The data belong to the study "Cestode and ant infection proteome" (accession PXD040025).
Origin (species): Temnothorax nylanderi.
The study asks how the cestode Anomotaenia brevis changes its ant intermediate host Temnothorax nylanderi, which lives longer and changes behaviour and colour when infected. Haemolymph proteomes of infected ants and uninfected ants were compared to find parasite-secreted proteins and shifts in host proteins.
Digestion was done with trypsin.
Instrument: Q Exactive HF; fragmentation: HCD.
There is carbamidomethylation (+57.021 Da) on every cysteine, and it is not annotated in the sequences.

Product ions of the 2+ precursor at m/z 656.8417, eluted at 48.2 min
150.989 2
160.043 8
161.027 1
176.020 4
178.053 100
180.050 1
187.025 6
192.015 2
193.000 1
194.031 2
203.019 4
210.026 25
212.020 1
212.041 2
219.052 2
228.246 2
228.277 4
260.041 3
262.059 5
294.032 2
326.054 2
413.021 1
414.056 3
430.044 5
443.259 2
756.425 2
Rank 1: EAEQVAELPQAK, probability 60%
Measured neutral mass: 1311.669 Da
Assigned peaks:
m/z 443.259: y4+
m/z 756.425: y7+